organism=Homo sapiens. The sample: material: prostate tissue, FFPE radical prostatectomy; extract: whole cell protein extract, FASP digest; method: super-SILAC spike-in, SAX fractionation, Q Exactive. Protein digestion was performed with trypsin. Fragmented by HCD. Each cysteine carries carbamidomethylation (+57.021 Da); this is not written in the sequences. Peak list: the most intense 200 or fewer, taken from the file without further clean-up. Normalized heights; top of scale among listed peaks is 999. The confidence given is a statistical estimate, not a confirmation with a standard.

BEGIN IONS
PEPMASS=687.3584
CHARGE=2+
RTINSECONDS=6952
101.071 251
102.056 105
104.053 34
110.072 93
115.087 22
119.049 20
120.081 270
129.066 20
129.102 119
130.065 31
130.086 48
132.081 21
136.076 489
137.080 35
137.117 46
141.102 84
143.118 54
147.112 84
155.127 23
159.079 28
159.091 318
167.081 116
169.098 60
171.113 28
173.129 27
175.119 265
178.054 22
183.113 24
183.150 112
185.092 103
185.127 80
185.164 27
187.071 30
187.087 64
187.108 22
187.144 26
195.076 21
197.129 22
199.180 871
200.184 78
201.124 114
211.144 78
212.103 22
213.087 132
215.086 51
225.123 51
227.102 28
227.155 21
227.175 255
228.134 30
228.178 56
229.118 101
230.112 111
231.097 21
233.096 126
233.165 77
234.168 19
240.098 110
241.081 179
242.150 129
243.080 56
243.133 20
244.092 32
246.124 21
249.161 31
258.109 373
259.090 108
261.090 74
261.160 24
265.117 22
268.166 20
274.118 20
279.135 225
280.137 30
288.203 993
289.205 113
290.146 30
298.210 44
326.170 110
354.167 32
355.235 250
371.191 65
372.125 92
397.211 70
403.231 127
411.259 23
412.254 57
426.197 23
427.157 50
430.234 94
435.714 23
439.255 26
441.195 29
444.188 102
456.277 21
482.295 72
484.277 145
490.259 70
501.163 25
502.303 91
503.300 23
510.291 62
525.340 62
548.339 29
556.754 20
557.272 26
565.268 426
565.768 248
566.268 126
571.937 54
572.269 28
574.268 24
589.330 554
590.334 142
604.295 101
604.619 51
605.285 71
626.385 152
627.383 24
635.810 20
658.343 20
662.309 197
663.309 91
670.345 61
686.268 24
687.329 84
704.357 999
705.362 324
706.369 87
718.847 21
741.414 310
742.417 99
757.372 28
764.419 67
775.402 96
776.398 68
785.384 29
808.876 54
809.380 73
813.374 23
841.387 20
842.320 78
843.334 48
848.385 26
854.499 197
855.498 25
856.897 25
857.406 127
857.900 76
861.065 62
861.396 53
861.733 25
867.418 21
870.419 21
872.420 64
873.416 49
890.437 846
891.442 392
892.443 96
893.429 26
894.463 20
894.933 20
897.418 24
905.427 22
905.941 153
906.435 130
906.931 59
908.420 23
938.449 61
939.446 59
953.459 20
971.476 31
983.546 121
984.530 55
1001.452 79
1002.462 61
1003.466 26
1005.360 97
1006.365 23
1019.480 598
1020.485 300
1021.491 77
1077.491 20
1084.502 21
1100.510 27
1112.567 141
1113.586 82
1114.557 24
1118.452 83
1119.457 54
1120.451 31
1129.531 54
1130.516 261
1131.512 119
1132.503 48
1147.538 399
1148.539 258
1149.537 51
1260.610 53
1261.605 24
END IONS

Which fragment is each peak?
175.119 (y1); 288.203 (y2); 403.231 (y3); 502.303 (y4); 589.330 (y5); 704.357 (y6); 890.437 (y7); 1019.480 (y8); 1147.538 (y9); 574.268 (y9++); 227.175 (b2); 355.235 (b3); 484.277 (b4); 785.384 (b6); 872.420 (b7); 971.476 (b8); 1129.531 (y9-H2O); 1130.516 (y9-NH3); 565.268 (y9-H2O++); 199.180 (a2); 169.098 (internal SV-H2O); 187.108 (internal SV); 201.124 (internal DL-CO); 229.118 (internal DL); 230.112 (internal QE-CO); 240.098 (internal QE-H2O); 242.150 (internal IQ); 258.109 (internal QE); 371.191 (internal IQE); 444.188 (internal QEW); 557.272 (internal IQEW); 101.071 (immonium Q); 102.056 (immonium E); 159.091 (immonium W); 200.184 (a2 iso1); 228.178 (b2 iso1); 289.205 (y2 iso1); 565.768 (y9-H2O++ iso1); 566.268 (y9-H2O++ iso2); 590.334 (y5 iso1); 705.362 (y6 iso1); 706.369 (y6 iso2); 873.416 (b7 iso1); 891.442 (y7 iso1); 892.443 (y7 iso2); 1020.485 (y8 iso1); 1021.491 (y8 iso2); 1131.512 (y9-NH3 iso1); 1148.539 (y9 iso1); 1149.537 (y9 iso2)

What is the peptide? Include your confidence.
LIQEWN(deam)SVDLR
Confidence: 0.99

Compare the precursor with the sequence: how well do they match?
The deviation from the calculated m/z of 687.3566 is +2.6 ppm.